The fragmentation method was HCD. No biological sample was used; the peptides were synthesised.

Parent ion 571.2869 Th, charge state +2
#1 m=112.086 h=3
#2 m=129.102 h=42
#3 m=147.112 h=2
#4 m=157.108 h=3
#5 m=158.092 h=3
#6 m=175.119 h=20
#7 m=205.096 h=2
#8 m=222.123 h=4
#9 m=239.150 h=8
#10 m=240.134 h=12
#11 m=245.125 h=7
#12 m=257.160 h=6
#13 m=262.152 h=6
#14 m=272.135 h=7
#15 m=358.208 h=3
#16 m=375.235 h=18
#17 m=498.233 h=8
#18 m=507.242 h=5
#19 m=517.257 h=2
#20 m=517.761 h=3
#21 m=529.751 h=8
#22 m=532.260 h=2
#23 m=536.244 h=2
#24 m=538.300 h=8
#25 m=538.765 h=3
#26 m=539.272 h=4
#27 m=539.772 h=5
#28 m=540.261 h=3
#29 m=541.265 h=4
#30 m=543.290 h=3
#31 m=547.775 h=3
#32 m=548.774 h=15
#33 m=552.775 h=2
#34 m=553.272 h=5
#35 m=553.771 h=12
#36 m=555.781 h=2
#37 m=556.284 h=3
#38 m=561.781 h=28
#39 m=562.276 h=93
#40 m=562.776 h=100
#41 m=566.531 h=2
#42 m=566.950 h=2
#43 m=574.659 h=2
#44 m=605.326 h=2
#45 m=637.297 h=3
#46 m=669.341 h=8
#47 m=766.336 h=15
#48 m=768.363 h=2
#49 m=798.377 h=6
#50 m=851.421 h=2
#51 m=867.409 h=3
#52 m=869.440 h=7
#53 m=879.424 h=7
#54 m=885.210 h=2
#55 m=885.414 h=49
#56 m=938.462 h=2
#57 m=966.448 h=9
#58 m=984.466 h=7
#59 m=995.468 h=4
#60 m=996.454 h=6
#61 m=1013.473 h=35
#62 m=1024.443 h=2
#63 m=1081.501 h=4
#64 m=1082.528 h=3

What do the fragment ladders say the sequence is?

The precursor, m/z 571.2869 with charge state 2+, has neutral mass 1140.559 Da.

y fragments, read from the C-terminus, starting with one water and one proton (19.018):
y1 175.119: +156.101 = R
y2 262.152: +87.033 = S
y3 375.235: +113.083 = L/I
y4 538.300: +163.065 = Y
y5 669.341: +131.041 = M
y6 798.377: +129.036 = E
y7 885.414: +87.037 = S
y8 1013.473: +128.059 = Q
How far from the last y ion to MH+? 128.09 = K

The peptide KQSEMYISR is the match, with a theoretical mass of 1140.560 Da. These steps cannot tell L from I.

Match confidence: very strong
Assignments:
175.119	y1 +R
262.152	y2 +S
375.235	y3 +I
538.300	y4 +Y
669.341	y5 +M
798.377	y6 +E
885.414	y7 +S
1013.473	y8 +Q
507.242	y8^2+
257.160	b2 +KQ
157.108	y1-H2O
158.092	y1-NH3
245.125	y2-NH3
358.208	y3-NH3
867.409	y7-H2O
995.468	y8-H2O
996.454	y8-NH3
498.233	y8-H2O^2+
239.150	b2-H2O
240.134	b2-NH3
562.276	precursor-H2O^2+
562.776	precursor-NH3^2+
112.086	immonium R-NH3